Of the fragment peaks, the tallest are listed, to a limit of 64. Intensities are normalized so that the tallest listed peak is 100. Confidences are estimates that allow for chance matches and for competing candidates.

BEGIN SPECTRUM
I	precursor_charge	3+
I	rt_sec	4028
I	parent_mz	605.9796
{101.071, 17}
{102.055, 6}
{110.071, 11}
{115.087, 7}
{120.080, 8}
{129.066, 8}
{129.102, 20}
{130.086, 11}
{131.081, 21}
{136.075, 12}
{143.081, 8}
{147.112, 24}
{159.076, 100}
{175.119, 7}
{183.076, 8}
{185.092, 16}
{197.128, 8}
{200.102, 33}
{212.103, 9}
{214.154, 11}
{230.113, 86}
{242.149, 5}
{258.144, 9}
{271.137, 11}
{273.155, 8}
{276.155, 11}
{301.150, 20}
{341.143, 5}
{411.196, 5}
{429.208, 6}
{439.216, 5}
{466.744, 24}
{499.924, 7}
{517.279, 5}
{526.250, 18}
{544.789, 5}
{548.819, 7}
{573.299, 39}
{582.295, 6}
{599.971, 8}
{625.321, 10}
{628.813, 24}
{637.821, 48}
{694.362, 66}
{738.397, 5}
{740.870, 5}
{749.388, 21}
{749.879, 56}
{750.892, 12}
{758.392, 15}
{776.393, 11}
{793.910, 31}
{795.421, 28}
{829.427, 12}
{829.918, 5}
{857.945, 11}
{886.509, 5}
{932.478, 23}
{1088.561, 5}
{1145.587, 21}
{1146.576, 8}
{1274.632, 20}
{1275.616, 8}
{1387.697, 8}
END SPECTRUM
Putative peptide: TGAAQIEGGVHGLVSYEK
Chance of being right: 99%
Modified residues: none; Formula: C79H126N22O27; Error: +0.4 ppm; Cleavages seen: 16 of 17; Protein match: Inosine-5'-monophosphate dehydrogenase (AXG93_4201s1090, A0A176WAX8); Location: 487-504; Measured neutral mass: 1814.917 Da; Stretches of unproven order: G9-V10
Peak annotations:
ion	m/z
b2	159.076
b3	230.113
y13^2+	694.362
y14-NH3^2+	749.879
y12^2+	637.821
y11^2+	573.299
int AQ	200.102
y15^2+	793.910
y7	795.421
y1	147.112
y8^2+	466.744
y12-H2O^2+	628.813
y8	932.478
y11	1145.587
a2	131.081
y14-H2O^2+	749.388
b4	301.150
y1-H2O	129.102
y12	1274.632
y4	526.250
Q immonium	101.071
y14^2+	758.392
y16^2+	829.427
Y immonium	136.075
H immonium	110.071
y1-NH3	130.086
int AAQ	271.137
y17^2+	857.945
y2	276.155
int QI-CO	214.154
y5	625.321
b3-H2O	212.103
y2-H2O	258.144
parent-H2O^3+	599.971
int GA	129.066
int AA	143.081
a4	273.155
int AA-CO	115.087
b5	429.208
E immonium	102.055
y10^2+	544.789
int QI	242.149
y3	439.216
y10	1088.561
b5-H2O	411.196
y6	738.397

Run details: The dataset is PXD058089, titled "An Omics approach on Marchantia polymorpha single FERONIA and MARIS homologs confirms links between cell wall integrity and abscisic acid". The specimen is from Marchantia polymorpha. Conditions of this sample: run type: fraction series; material: thallus with rhizoids; pooled conditions: Tak-1, Tak-2, Mpfer-1, Mpmri-1; extract: strong cation exchange fractionation; fraction: SCX fraction 8. Digestion enzyme: trypsin. Fragmentation: HCD; instrument: Q Exactive Plus.